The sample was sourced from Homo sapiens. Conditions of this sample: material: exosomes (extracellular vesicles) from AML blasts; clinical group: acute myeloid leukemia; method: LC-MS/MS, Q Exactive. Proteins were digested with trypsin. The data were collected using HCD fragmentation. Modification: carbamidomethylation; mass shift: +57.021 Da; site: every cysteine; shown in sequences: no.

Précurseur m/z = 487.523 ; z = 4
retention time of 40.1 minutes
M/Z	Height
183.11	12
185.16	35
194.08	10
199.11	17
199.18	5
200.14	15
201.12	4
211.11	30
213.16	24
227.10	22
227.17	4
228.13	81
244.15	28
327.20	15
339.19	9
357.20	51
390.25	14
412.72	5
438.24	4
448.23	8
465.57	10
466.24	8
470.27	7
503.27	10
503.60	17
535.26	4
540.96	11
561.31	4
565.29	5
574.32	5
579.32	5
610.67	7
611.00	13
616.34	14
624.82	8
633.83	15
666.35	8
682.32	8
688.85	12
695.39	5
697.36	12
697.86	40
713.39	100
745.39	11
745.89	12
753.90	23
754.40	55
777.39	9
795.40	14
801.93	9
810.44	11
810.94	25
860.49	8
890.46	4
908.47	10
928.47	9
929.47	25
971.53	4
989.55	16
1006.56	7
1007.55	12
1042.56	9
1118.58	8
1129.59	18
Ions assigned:
| m/z | ion |
|---|---|
| 390.25 | y3 |
| 244.15 | y4 2+ |
| 616.34 | y5 |
| 713.39 | y6 |
| 357.20 | y6 2+ |
| 929.47 | y8 |
| 1042.56 | y9 |
| 1129.59 | y10 |
| 565.29 | y10 2+ |
| 633.83 | y11 2+ |
| 697.86 | y13 2+ |
| 465.57 | y13 3+ |
| 754.40 | y14 2+ |
| 503.27 | y14 3+ |
| 810.94 | y15 2+ |
| 540.96 | y15 3+ |
| 228.13 | b2 |
| 327.20 | b3 |
| 470.27 | y4-NH3 |
| 695.39 | y6-H2O |
| 412.72 | y7-H2O 2+ |
| 624.82 | y11-H2O 2+ |
| 688.85 | y13-H2O 2+ |
| 745.39 | y14-H2O 2+ |
| 745.89 | y14-NH3 2+ |
| 801.93 | y15-H2O 2+ |
| 211.11 | b2-NH3 |
| 200.14 | a2 |
| 183.11 | SL-H2O internal |
| 185.16 | VL-CO internal |
| 199.11 | Q[Deamidated]P-CO internal |
| 199.18 | LL-CO internal |
| 201.12 | SL internal |
| 213.16 | VL internal |
| 227.10 | Q[Deamidated]P internal |
| 227.17 | LL internal |
| 503.60 | y14 3+ iso1 |
Interpretation: VQVLLGAHSLSQ[Deamidated]PEPSKR (confident, 99%)
Calculated monoisotopic mass: 1946.0585 Da | Bonds covered: 12 of 17 | Source protein: Complement factor D (CFD, P00746) | Location: 76-93 | Organism: Homo sapiens